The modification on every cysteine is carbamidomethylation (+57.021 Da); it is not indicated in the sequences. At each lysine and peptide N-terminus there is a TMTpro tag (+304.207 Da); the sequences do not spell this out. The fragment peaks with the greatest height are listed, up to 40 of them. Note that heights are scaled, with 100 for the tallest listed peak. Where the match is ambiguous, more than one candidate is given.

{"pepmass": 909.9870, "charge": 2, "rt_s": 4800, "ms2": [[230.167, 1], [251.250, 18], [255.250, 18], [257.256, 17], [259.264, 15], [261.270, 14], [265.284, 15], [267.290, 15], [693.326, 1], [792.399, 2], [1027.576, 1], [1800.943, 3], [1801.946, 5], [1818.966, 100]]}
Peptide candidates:
  CNNVGYEINK (tentative)
Observed mass: 1817.959 Da
Interpreted peaks:
1027.576	y(6)
693.326	b(3)
792.399	b(4)
1818.966	p

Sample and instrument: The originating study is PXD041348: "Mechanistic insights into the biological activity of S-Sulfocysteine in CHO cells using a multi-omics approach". The origin of the sample is Cricetulus griseus. Sample conditions: run type: fraction series; strain: CHO-K1 GS; material: cells; extract: tryptic peptides, high pH reversed-phase fraction; fraction: fraction 3. The protein sample was treated with trypsin for digestion. The instrument in this experiment was timsTOF Pro.